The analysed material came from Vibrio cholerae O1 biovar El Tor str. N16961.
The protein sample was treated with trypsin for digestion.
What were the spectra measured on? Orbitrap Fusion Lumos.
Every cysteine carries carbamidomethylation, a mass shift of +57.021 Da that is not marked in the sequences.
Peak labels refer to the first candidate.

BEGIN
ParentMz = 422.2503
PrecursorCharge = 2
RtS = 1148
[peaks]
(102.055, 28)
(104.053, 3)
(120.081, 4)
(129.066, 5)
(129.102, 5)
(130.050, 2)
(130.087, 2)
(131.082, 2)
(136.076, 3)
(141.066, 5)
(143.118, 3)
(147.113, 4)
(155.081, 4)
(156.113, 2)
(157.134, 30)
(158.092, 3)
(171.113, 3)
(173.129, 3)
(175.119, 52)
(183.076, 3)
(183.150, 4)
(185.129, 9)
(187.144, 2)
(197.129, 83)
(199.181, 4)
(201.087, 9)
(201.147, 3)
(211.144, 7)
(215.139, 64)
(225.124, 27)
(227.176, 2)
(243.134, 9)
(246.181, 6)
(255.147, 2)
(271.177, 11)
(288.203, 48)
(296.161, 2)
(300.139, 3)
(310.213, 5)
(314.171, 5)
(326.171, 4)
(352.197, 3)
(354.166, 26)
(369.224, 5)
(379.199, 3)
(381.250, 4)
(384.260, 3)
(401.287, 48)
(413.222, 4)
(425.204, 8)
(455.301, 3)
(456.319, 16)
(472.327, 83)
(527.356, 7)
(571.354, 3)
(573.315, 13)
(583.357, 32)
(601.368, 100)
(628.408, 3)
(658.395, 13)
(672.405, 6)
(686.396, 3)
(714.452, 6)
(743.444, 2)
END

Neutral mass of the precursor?
Computed: 842.486 Da. Method: (m/z − 1.00728) × 2.

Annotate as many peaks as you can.
601.368 = y5, 472.327 = y4, 215.139 = a2, 175.119 = y1, 401.287 = y3, 288.203 = y2, 583.357 = y5-18, 157.134 = AL-28 internal, 102.055 = a1, 225.124 = b2-18, 354.166 = b3-18, 271.177 = y2-17, 185.129 = AL internal, 243.134 = b2, 201.087 = EA internal, 425.204 = b4-18, 714.452 = y6, 314.171 = LEA internal, 199.181 = LI-28 internal, 158.092 = y1-17, 384.260 = y3-17, 183.076 = EA-18 internal, 455.301 = y4-17, 227.176 = LI internal, 296.161 = LEA-18 internal

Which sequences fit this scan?
ELEALIR, fairly confident, 95% or EIEALLR, doubtful, 5%